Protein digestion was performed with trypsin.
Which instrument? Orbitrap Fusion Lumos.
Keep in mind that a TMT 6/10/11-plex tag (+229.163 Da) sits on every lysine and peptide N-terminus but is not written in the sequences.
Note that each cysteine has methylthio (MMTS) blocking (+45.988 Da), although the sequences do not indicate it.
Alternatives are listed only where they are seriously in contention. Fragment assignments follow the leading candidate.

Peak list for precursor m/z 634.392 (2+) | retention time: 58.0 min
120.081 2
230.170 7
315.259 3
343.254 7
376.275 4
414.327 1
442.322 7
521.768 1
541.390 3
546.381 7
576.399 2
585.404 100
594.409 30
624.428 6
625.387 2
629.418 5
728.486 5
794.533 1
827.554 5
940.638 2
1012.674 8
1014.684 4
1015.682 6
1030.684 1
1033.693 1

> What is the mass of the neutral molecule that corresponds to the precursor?
Mass (neutral) 1266.769 Da, computed as (m/z − 1.00728) × 2.

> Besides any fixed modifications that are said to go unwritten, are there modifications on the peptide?
Yes (phosphorylation on T4).

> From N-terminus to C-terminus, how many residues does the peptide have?
A total of 7 residues.

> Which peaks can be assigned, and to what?
230.170 -> cleaved tag, 315.259 -> a1, 343.254 -> b1, 376.275 -> y1, 414.327 -> a2, 442.322 -> b2, 541.390 -> b3, 546.381 -> y3, 585.404 -> parent-H3PO4++, 624.428 -> b4-H3PO4, 625.387 -> parent-H2O++, 629.418 -> y4-H3PO4, 728.486 -> y5-H3PO4, 794.533 -> b6-H3PO4, 827.554 -> y6-H3PO4

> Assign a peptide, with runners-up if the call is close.
LVVT(+79.97)GLK
How sure: secure, 99%